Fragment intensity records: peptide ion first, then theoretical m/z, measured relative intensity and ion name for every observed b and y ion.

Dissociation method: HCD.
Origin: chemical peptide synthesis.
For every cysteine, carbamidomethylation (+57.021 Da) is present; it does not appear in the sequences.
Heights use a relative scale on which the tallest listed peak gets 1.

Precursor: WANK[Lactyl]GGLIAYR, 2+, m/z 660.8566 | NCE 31
• 175.12/0.634 "y1"
• 258.12/0.246 "b2"
• 338.18/0.167 "y2"
• 372.17/0.215 "b3"
• 400.21/0.061 "b7²⁺"
• 409.22/0.281 "y3"
• 475.28/0.041 "y8²⁺"
• 492.27/0.016 "b9²⁺"
• 522.30/0.214 "y4"
• 572.28/0.019 "b4"
• 635.39/0.055 "y5"
• 686.33/0.024 "b6"
• 692.41/0.115 "y6"
• 749.43/1.000 "y7"
• 799.41/0.032 "b7"
• 949.55/0.401 "y8"
• 1063.59/0.223 "y9"
• 1134.63/0.151 "y10"
• 1146.59/0.057 "b10"

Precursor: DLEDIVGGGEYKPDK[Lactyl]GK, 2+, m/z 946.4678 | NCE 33
• 147.11/0.284 "y1"
• 204.13/0.076 "y2"
• 229.12/0.635 "b2"
• 358.16/0.307 "b3"
• 404.25/0.158 "y3"
• 473.19/1.000 "b4"
• 586.27/0.079 "b5"
• 616.33/0.898 "y5"
• 653.84/0.128 "y12²⁺"
• 744.43/0.162 "y6"
• 767.89/0.078 "y14²⁺"
• 1150.57/0.130 "y10"
• 1207.60/0.811 "y11"
• 1306.66/0.436 "y12"

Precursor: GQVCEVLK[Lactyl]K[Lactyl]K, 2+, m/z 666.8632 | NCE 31
• 147.11/0.231 "y1"
• 186.09/1.000 "b2"
• 285.16/0.165 "b3"
• 347.23/0.280 "y2"
• 445.19/0.037 "b4"
• 547.34/0.209 "y3"
• 574.23/0.007 "b5"
• 593.81/0.010 "b9²⁺"
• 638.35/0.004 "y9²⁺"
• 660.43/0.327 "y4"
• 759.50/0.185 "y5"
• 786.38/0.002 "b7"
• 888.54/0.164 "y6"
• 1186.61/0.004 "b9"

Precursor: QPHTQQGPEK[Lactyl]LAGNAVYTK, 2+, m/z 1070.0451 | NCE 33
• 147.11/0.585 "y1"
• 226.12/0.439 "b2"
• 411.22/0.599 "y3"
• 510.29/0.386 "y4"
• 695.37/0.420 "y6"
• 752.39/0.375 "y7"
• 823.43/0.454 "y8"
• 1387.70/1.000 "b12"

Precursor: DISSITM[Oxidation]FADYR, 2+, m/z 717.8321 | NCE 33
• 175.12/0.210 "y1"
• 229.12/0.733 "b2"
• 316.15/0.118 "b3"
• 338.18/1.000 "y2"
• 403.18/0.050 "b4"
• 409.68/0.016 "y6²⁺"
• 453.21/0.149 "y3"
• 460.20/0.056 "y7²⁺"
• 524.25/0.143 "y4"
• 617.31/0.013 "b6"
• 671.31/0.338 "y5"
• 818.35/0.208 "y6"
• 919.40/0.576 "y7"
• 1032.48/0.126 "y8"
• 1119.51/0.142 "y9"
• 1206.55/0.219 "y10"

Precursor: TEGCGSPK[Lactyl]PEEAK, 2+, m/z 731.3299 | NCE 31
• 147.11/1.000 "y1"
• 218.15/0.060 "y2"
• 231.10/0.184 "b2"
• 288.12/0.789 "b3"
• 479.25/0.009 "y8²⁺"
• 493.72/0.007 "b9²⁺"
• 505.17/0.691 "b5"
• 558.24/0.024 "b10²⁺"
• 592.20/0.234 "b6"
• 986.42/0.043 "b9"
• 1115.47/0.015 "b10"
• 1244.51/0.003 "b11"

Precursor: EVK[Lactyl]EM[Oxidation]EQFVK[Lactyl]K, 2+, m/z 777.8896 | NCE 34
• 147.11/0.417 "y1"
• 229.12/0.085 "b2"
• 347.23/1.000 "y2"
• 429.23/0.189 "b3"
• 446.30/0.253 "y3"
• 593.37/0.273 "y4"
• 721.42/0.151 "y5"
• 850.47/0.161 "y6"
• 997.50/0.193 "y7"
• 1126.54/0.342 "y8"
• 1326.66/0.104 "y9"

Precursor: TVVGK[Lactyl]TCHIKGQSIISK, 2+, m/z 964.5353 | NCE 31
• 147.11/0.296 "y1"
• 201.12/0.311 "b2"
• 234.14/0.032 "y2"
• 300.19/0.220 "b3"
• 347.23/0.373 "y3"
• 357.21/0.136 "b4"
• 534.78/0.044 "b9²⁺"
• 557.33/0.135 "b5"
• 658.38/1.000 "b6"
• 675.40/0.291 "y6"
• 691.37/0.035 "b12²⁺"
• 732.43/0.004 "y7"
• 734.88/0.038 "b13²⁺"
• 814.94/0.011 "y14²⁺"
• 847.97/0.021 "b15²⁺"
• 955.47/0.109 "b8"
• 973.60/0.011 "y9"
• 1270.69/0.007 "y11"

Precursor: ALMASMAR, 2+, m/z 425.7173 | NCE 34
• 175.12/1.000 "y1"
• 185.13/0.318 "b2"
• 246.16/0.093 "y2"
• 377.20/0.053 "y3"
• 464.23/0.340 "y4"
• 535.27/0.847 "y5"
• 666.31/1.000 "y6"

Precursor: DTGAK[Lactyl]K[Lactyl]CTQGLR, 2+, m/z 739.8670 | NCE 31
• 175.12/1.000 "y1"
• 217.08/0.236 "b2"
• 274.10/0.993 "b3"
• 288.20/0.172 "y2"
• 345.14/0.353 "b4"
• 345.22/0.943 "y3"
• 373.19/0.323 "b6²⁺"
• 467.74/0.092 "y7²⁺"
• 473.28/0.513 "y4"
• 545.26/0.909 "b5"
• 567.76/0.348 "b9²⁺"
• 574.33/0.784 "y5"
• 596.27/0.047 "b10²⁺"
• 682.35/0.013 "y11²⁺"
• 734.36/0.038 "y6"
• 745.37/0.194 "b6"
• 934.48/0.019 "y7"
• 1006.45/0.090 "b8"
• 1262.65/0.257 "y10"

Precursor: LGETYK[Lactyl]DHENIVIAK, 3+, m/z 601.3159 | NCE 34
• 147.11/0.632 "y1"
• 171.11/0.563 "b2"
• 218.15/1.000 "y2"
• 300.16/0.127 "b3"
• 331.23/0.627 "y3"
• 430.30/0.224 "y4"
• 462.27/0.065 "y8²⁺"
• 543.39/0.106 "y5"
• 619.84/0.206 "y10²⁺"
• 630.28/0.138 "b10²⁺"
• 657.43/0.090 "y6"
• 701.37/0.265 "y11²⁺"
• 751.90/0.306 "y12²⁺"
• 786.47/0.111 "y7"
• 816.42/0.083 "y13²⁺"
• 844.93/0.553 "y14²⁺"
• 923.53/0.190 "y8"
• 1038.56/0.247 "y9"
• 1238.67/0.135 "y10"
• 1259.55/0.246 "b10"
• 1471.71/0.127 "b12"

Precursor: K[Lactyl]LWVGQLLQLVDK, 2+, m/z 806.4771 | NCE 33
• 147.11/0.137 "y1"
• 262.14/0.272 "y2"
• 314.21/0.821 "b2"
• 361.21/0.156 "y3"
• 474.29/0.260 "y4"
• 500.29/0.995 "b3"
• 599.36/0.157 "b4"
• 602.35/0.220 "y5"
• 715.43/0.313 "y6"
• 784.44/0.050 "b6"
• 828.52/0.209 "y7"
• 897.52/0.046 "b7"
• 956.58/0.085 "y8"
• 1013.60/1.000 "y9"
• 1112.67/0.519 "y10"
• 1298.75/0.654 "y11"
• 1411.83/0.082 "y12"

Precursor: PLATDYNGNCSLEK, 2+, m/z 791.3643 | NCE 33
• 147.11/0.189 "y1"
• 211.14/1.000 "b2"
• 276.16/0.099 "y2"
• 282.18/0.509 "b3"
• 383.23/0.091 "b4"
• 389.24/0.055 "y3"
• 476.27/0.158 "y4"
• 498.26/0.165 "b5"
• 636.30/0.162 "y5"
• 661.32/0.040 "b6"
• 750.35/0.109 "y6"
• 775.36/0.030 "b7"
• 807.37/0.317 "y7"
• 921.41/0.330 "y8"
• 1084.47/0.424 "y9"
• 1199.50/0.293 "y10"
• 1300.55/0.393 "y11"
• 1371.58/0.690 "y12"
• 1484.67/0.147 "y13"